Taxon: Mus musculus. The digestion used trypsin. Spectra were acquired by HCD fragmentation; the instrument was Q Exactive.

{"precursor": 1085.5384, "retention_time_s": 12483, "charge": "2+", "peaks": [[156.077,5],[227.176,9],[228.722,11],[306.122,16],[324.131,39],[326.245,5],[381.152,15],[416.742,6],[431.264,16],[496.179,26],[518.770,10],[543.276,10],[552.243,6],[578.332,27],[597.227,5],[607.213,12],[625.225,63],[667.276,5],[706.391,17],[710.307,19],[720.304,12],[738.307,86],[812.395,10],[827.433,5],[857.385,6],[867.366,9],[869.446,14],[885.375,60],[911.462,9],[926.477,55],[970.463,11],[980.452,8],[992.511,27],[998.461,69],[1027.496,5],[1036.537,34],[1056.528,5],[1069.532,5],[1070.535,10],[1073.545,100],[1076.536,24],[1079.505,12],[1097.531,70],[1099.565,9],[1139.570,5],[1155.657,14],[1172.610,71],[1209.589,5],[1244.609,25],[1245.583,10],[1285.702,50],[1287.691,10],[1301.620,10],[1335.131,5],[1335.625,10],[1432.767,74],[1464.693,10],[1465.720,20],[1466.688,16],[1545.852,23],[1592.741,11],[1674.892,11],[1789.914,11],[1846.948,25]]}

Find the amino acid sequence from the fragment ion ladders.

Since the precursor at m/z 1085.5384 has charge 2+, its neutral mass is 2169.062 Da.

y ladder, starting at 19.018 for water plus a proton, read from the C-terminus:
y 431.264: +412.246 = an unassigned stretch
y 578.332: +147.068 = F
y 706.391: +128.059 = Q
y 869.446: +163.055 = Y
y 926.477: +57.031 = G
y 1073.545: +147.068 = F
y 1172.610: +99.065 = V
y 1285.702: +113.092 = L/I
y 1432.767: +147.065 = F
y 1545.852: +113.085 = L/I
y 1674.892: +129.040 = E
y 1789.914: +115.022 = D
y 1846.948: +57.034 = G
Going from the last y ion to the whole peptide (MH+): 323.12 = perhaps H + W (order unknown)

b-ion series, N-terminus onward, starting at 1.007 (a proton):
b 324.131: +323.124 = perhaps H + W (order unknown)
b 381.152: +57.021 = G
b 496.179: +115.027 = D
b 625.225: +129.046 = E
b 738.307: +113.082 = L/I
b 885.375: +147.068 = F
b 998.461: +113.086 = L/I
b 1097.531: +99.070 = V
b 1244.609: +147.078 = F
b 1301.620: +57.011 = G
b 1464.693: +163.073 = Y
b 1592.741: +128.048 = Q

So far the sequence reads <323.124>GDELFLVFGYQF<412.246>, with masses in place of the unread parts. Read L as L or I.

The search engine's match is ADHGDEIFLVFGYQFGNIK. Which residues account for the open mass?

The gap of 323.124 is ADH, calculated 323.123.
The gap of 412.246 is GNIK, calculated 412.243.
Whole peptide: calculated 2169.053 Da, measured 2169.062.

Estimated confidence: almost certain, 99%
Marked peaks: b3-H2O (306.12); b3 (324.13); b4 (381.15); y4 (431.26); b5 (496.18); y5 (578.33); a6 (597.23); b6-H2O (607.21); b6 (625.23); y6 (706.39); b7-H2O (720.30); b7 (738.31); a8 (857.39); b8-H2O (867.37); y7 (869.45); b8 (885.38); y8 (926.48); a9 (970.46); b9-H2O (980.45); y17^2 (992.51); b9 (998.46); y9-NH3 (1056.53); a10 (1069.53); y9 (1073.55); prec-H2O^2 (1076.54); b10 (1097.53); y10 (1172.61); b11 (1244.61); y11 (1285.70); b12 (1301.62); y12 (1432.77); b13 (1464.69); y13 (1545.85); b14 (1592.74); y14 (1674.89); y15 (1789.91); y16 (1846.95)